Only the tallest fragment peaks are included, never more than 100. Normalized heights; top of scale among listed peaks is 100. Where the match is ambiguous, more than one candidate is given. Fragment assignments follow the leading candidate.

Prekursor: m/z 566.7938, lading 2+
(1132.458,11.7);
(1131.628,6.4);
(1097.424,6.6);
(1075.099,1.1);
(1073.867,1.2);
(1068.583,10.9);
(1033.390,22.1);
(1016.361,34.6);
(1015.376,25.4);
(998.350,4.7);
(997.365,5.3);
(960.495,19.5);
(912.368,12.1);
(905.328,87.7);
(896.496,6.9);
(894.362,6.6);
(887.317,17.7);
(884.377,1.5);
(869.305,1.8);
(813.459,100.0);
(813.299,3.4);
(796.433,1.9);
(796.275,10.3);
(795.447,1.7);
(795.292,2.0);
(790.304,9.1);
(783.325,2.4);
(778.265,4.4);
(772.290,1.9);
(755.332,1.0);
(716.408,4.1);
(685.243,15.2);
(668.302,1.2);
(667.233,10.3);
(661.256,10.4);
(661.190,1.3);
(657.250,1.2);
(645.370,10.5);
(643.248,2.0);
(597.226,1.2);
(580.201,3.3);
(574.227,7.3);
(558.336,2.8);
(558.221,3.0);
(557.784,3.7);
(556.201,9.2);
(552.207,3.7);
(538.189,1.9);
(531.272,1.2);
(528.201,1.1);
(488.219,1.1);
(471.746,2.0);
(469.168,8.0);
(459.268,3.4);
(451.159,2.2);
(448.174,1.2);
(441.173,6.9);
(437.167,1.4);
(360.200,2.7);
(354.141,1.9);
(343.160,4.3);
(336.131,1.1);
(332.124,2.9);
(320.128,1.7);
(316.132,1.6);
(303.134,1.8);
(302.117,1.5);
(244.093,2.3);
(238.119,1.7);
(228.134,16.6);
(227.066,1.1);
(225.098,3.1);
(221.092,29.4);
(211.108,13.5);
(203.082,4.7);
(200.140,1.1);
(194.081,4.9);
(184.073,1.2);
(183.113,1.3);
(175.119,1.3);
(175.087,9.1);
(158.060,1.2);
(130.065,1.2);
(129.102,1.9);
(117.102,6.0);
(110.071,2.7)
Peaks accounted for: {"175.119": "y1+", "302.117": "b3-H2O+", "316.132": "internal-M[Oxidation]PA", "320.128": "b3+", "360.200": "y3+", "459.268": "y4+", "471.746": "y9-H2O++", "488.219": "b5+", "531.272": "y10++", "557.784": "prec-H2O++", "558.336": "y5+", "645.370": "y6+", "716.408": "y7+", "795.447": "y8-H2O+", "796.433": "y8-NH3+", "813.459": "y8+", "896.496": "y9-CH4SO+", "960.495": "y9+"}
Interpretation: ATM[Oxidation]PASVVGQR, near certain
Formula: C46H81N15O16S | Precursor error: +2.1 ppm | Matched intensity: 25% | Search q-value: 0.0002 | Protein match: PHD finger protein 21A (PHF21A, Q96BD5) | Protein's organism: Homo sapiens | Neutral mass: 1131.573 Da | Stretches of unproven order: G9-Q10

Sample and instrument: Biological source: Homo sapiens. Sample details: material: primary tumor tissue (colon); clinical group: gastrointestinal stromal tumor; extract: HLA class I peptides (W6/32 immunoprecipitation). Keep in mind that nobody digested this sample with a protease before measuring it. These spectra were measured on Orbitrap Ascend.